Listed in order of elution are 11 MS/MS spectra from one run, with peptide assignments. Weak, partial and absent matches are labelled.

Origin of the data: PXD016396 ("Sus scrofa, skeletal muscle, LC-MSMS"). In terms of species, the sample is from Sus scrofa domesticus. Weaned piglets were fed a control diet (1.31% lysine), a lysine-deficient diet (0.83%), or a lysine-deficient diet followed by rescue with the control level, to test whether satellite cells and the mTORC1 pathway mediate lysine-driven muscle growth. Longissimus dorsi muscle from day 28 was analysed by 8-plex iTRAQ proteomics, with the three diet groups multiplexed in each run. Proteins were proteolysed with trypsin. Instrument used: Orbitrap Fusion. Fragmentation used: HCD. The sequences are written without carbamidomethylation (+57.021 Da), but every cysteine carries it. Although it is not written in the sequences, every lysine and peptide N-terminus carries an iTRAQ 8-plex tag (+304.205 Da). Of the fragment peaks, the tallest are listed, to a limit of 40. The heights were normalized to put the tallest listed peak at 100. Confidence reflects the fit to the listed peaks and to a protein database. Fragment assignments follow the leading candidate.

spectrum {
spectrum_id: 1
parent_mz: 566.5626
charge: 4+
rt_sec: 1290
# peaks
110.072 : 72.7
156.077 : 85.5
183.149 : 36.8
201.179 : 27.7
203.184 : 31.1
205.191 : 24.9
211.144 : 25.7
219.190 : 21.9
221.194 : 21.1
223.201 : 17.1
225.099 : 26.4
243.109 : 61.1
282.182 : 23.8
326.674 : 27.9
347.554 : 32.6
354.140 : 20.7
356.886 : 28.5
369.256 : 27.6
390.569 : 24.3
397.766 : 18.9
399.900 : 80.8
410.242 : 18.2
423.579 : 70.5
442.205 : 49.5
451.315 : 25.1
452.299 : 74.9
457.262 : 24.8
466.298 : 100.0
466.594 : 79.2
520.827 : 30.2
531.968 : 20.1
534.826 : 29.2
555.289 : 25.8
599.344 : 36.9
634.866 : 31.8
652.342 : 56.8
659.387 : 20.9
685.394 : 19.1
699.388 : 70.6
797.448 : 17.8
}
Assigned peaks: y1 +H (156.08), y2 +S (243.11), y4 +AQ (442.21), y5 +L (555.29), y6 +P (652.34), y6++ (326.67), b1++ +K (369.26), b2++ +G (397.77), b3++ +H (466.30), b4++ +H (534.83), b4+++ (356.89), b5++ +E (599.34), b5+++ (399.90), b6++ +A (634.87), b6+++ (423.58), b7++ +E (699.39), b7+++ (466.59), y2-H2O (225.10), y3-NH3 (354.14), b9-H2O++ (797.45), int(PL-CO) (183.15), int(PL) (211.14), int(PLA) (282.18), immonium H (110.07)
Rank 1: KGHHEAELTPLAQSH
ID confidence: 99%

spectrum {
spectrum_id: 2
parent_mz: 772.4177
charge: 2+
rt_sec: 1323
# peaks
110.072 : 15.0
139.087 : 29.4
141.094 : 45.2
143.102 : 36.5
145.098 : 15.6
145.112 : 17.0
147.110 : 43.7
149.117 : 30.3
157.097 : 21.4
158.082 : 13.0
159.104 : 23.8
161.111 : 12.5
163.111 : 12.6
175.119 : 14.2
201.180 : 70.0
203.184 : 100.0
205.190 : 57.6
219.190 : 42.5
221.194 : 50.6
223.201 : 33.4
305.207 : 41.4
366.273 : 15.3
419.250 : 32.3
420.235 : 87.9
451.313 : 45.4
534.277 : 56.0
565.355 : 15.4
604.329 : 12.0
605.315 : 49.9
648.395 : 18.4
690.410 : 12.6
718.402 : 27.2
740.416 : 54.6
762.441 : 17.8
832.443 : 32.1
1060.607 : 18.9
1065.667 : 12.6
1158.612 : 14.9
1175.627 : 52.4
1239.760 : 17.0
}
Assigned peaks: y1 +K (451.31), y2 +N (565.36), b1 +N[Deamidated] (420.24), b2 +N (534.28), b3 +A (605.32), b4 +I (718.40), b5 +N (832.44), y3-CH4SO (648.40), precursor-CH4SO++ (740.42), intact tag (305.21)
Rank 1: N[Deamidated]NAINM[Oxidation]NK
ID confidence: 35%
Other contenders: N[Deamidated]NALNM[Oxidation]NK 35%; NN[Deamidated]AINM[Oxidation]NK 25%

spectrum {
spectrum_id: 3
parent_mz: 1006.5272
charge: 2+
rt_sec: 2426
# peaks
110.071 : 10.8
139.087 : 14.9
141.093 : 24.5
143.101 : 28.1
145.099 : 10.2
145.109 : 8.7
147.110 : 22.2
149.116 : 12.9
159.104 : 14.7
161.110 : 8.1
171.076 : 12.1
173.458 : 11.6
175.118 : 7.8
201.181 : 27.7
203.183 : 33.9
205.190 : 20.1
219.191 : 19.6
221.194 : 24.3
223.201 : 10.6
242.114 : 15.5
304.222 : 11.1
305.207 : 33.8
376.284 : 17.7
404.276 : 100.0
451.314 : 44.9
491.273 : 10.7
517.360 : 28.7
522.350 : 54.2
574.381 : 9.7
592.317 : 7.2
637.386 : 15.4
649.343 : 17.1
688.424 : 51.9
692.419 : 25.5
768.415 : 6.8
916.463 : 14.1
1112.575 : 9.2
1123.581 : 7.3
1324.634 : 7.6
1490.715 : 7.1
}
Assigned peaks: y1 +K (451.31), y2 +A (522.35), y4 +MN[Deamidated] (768.42), y9 (1324.63), b1 +V (404.28), b2 +L (517.36), b3 +G (574.38), b4 +N (688.42), a1 (376.28), intact tag (305.21)
Rank 1: VLGNPSNEEMN[Deamidated]AK
ID confidence: 99%

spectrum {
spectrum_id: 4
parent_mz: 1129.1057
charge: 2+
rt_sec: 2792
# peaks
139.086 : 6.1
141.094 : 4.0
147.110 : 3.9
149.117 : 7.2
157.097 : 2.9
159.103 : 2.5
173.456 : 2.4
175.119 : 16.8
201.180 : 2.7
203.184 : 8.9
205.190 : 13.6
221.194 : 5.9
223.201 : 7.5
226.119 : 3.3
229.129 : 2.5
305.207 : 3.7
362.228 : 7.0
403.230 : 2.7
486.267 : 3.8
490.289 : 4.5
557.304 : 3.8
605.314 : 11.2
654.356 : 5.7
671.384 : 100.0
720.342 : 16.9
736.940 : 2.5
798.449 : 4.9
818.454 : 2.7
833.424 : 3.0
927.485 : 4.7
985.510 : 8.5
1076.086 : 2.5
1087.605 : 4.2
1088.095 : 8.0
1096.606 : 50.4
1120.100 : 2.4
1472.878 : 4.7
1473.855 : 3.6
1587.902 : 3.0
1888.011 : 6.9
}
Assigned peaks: y1 +R (175.12), y3 +VE (403.23), b1 +G (362.23), b2 +Q (490.29), b3 +D (605.31), b4 +D (720.34), b5 +L (833.42), b9++ (818.45), b11++ +AM[Oxidation] (927.49), y4-CH4SO (486.27), precursor-CH4SO++ (1096.61), precursor-NH3++ (1120.10)
Rank 1: GQDDLKEQLAM[Oxidation]VER isolated at M+1
ID confidence: 99%

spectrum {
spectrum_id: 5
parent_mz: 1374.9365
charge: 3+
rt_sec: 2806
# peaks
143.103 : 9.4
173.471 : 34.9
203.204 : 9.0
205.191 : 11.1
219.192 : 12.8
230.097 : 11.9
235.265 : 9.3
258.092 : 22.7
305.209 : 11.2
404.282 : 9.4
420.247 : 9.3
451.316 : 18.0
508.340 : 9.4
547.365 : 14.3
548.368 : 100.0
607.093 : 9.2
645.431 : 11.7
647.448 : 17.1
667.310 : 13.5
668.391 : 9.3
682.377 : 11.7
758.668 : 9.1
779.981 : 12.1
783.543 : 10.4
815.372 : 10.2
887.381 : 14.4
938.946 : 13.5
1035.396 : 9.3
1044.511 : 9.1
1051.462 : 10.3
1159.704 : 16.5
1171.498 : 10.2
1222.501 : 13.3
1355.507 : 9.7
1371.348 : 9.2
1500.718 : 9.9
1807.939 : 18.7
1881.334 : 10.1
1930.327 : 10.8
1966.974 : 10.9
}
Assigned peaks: y1 +K (451.32), y2 +P (548.37), y3 +V (647.45), y15++ (938.95), b3 +CSD (667.31), b5 +GY (887.38), b8 +YGD (1222.50), intact tag (305.21)
Rank 1: CSDGYYGDSTVGTSSDCQPCPCPGGSSCAVVPK isolated at M+2
ID confidence: 60%
Other contenders: anything else 40%

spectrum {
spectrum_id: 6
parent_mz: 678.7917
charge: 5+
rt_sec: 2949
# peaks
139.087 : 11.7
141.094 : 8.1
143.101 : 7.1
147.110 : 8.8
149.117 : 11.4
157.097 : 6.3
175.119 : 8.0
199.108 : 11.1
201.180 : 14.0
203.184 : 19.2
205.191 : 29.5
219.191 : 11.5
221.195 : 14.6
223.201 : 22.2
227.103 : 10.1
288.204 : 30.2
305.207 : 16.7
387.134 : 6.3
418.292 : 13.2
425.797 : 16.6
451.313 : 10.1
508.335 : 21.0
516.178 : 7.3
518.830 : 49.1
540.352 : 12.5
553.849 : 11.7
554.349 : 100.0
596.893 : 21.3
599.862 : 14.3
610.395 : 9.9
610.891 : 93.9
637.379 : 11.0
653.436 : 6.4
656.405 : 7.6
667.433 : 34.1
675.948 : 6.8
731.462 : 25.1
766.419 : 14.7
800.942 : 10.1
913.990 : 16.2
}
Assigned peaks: y1 +K (451.31), y2 +G (508.34), y3 +E (637.38), y4 +E (766.42), y5++ +K (599.86), y6++ +I (656.41), y8++ +CE (800.94), y10++ +PE (913.99), b1 +L (418.29), b2++ +K (425.80), b4++ +GE (518.83), b5++ +A (554.35), b6++ +L (610.89), b7++ +L (667.43), b8++ +Q (731.46), int(TP) (199.11), int(PE) (227.10)
Rank 1: LKGEALLQTPECEIKEEGK isolated at M+1
ID confidence: 99%

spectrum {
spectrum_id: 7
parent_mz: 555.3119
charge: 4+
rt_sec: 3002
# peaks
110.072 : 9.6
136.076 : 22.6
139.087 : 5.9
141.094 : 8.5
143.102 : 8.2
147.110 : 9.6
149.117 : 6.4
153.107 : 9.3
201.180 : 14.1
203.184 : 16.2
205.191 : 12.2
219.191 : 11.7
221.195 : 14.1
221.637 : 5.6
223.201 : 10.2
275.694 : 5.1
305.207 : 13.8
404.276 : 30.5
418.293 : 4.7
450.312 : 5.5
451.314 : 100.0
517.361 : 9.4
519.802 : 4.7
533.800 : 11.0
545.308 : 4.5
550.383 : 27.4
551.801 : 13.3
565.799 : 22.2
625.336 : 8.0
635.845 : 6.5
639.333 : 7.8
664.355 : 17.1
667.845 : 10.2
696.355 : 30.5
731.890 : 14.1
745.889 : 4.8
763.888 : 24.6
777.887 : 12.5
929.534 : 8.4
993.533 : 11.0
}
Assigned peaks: y1 +K (451.31), y2 +V (550.38), y2++ (275.69), b1 +V (404.28), b2 +L (517.36), b7 (993.53), b8++ +H (565.80), b9++ +F (639.33), b10++ +G (667.85), b11++ +G (696.36), b12++ +Y (777.89), b7-CH4SO (929.53), immonium H (110.07), immonium Y (136.08)
Rank 1: VLSNM[Oxidation]GAHFGGYLVK isolated at M+1
ID confidence: 98%

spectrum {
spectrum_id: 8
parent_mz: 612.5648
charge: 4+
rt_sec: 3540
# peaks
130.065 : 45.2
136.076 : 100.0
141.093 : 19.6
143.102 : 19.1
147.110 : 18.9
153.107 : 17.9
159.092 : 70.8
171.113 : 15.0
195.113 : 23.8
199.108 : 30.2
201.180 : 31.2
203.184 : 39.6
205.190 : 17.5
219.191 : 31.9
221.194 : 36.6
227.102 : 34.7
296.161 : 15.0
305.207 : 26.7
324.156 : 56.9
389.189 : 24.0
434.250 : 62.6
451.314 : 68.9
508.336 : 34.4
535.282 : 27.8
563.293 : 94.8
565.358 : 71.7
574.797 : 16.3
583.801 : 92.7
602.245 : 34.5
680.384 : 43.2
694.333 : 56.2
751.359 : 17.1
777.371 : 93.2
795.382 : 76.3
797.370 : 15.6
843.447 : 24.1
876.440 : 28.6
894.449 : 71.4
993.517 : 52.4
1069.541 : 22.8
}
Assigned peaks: y1 +K (451.31), y2 +G (508.34), y3 +G (565.36), y4 +D (680.38), y5 +Y (843.45), y7 +PE (1069.54), y8++ +P (583.80), b1 +E (434.25), b2 +E (563.29), b3 +M (694.33), b4 +T (795.38), b5 +V (894.45), b6 +V (993.52), y8-H2O++ (574.80), b4-H2O (777.37), b5-H2O (876.44), int(TP-CO) (171.11), int(PP) (195.11), int(TP) (199.11), int(PE) (227.10), int(TPP) (296.16), int(PPE) (324.16), int(PPEYD) (602.25), immonium Y (136.08), immonium W (159.09)
Rank 1: EEMTVVWTPPEYDGGK isolated at M+1
ID confidence: 99%

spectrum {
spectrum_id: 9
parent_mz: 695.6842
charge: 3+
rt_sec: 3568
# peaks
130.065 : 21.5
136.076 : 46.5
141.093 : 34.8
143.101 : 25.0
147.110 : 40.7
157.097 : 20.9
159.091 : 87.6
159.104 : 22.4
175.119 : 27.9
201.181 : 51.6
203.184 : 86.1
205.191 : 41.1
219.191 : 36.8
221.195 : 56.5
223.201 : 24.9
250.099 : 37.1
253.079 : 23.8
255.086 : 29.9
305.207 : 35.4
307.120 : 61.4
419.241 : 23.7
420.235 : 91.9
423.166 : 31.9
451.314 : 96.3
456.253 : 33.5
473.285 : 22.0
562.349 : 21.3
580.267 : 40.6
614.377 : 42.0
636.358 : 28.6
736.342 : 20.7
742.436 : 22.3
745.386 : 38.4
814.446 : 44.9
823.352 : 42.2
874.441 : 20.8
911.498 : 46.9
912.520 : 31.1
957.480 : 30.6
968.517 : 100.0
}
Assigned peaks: -
Rank 1: not identified

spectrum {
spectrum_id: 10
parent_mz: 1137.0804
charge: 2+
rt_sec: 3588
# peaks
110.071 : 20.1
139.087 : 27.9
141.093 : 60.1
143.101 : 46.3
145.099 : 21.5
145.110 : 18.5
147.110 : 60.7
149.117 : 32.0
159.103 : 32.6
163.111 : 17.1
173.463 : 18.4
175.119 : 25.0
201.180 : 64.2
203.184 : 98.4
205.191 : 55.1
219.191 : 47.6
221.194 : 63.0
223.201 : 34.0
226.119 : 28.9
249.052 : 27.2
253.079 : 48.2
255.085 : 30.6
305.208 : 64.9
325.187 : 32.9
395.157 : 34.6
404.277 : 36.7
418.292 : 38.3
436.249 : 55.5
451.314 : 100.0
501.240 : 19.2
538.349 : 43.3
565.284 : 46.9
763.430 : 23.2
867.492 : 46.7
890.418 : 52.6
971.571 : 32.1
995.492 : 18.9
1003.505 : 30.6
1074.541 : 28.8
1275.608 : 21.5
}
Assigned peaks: y1 +K (451.31), y2 +S (538.35), y5 +ETV (867.49), b1 +M (436.25), b2 +E (565.28), b5 +IDD[Dehydrated] (890.42), b6 +L (1003.51), b7 +A (1074.54), b9 +SN (1275.61), intact tag (305.21)
Rank 1: MEIDD[Dehydrated]LASNMETVSK
ID confidence: 45%
Other contenders: MEID[Dehydrated]DLASNMETVSK 45%; anything else 10%
Localization is not certain.

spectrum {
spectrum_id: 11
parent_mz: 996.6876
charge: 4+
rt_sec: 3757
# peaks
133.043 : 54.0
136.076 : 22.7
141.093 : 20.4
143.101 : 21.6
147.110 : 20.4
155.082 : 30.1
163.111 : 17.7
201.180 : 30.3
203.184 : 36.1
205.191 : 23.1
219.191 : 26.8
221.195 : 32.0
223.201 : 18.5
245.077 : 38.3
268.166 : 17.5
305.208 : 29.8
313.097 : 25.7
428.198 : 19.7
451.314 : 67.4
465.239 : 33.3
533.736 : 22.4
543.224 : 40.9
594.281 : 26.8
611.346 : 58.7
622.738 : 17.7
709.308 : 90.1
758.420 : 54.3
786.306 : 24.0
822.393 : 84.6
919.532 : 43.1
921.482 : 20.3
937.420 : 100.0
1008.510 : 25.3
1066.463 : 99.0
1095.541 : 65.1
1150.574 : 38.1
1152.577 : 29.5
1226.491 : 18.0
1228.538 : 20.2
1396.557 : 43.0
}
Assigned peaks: y1 +K (451.31), y2 +C (611.35), y3 +F (758.42), y4 +Y (921.48), y5 +S (1008.51), y6 +S (1095.54), y19++ (1228.54), b1 +C (465.24), b2 +E (594.28), b3 +D (709.31), b4 +I (822.39), b5 +D (937.42), b6 +E (1066.46), b7 +C (1226.49), b9-H2O (1396.56), int(PG) (155.08), int(ED) (245.08), int(IPG) (268.17), int(PGICD) (543.22), immonium C(cam) (133.04), immonium Y (136.08)
Rank 1: CEDIDECSTIPGICDGGECTNTVSSYFCK isolated at M+1
ID confidence: 95%